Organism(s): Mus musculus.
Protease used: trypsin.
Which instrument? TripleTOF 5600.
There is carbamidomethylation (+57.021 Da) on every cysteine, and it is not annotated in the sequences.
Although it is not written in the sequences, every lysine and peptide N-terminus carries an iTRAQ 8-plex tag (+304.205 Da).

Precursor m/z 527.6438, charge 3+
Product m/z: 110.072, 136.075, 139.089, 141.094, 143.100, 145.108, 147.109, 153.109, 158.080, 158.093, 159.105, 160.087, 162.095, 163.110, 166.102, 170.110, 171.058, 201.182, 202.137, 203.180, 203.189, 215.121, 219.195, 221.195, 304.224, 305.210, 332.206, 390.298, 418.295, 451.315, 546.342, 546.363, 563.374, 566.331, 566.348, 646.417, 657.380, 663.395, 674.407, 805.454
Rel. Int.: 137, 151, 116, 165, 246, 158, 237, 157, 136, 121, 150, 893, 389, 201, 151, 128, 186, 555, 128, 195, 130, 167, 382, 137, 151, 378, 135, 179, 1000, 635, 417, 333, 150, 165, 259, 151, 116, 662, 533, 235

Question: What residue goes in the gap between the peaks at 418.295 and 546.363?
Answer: Peak-to-peak difference 128.068; matches glutamine (Q), residue mass 128.059.

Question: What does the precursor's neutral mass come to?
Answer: A neutral mass of 1579.910 Da follows from (m/z − 1.00728) × 3.

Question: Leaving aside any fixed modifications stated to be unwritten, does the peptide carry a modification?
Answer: Negative.

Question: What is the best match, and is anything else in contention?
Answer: IQQMLPDK [secure, 99%]

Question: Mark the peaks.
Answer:
ion	m/z
cleaved tag	305.210
y3++	332.206
a1	390.298
b1	418.295
y1	451.315
b2	546.363
y2	566.348
a3	646.417
b3-NH3	657.380
y3	663.395
b3	674.407
b4	805.454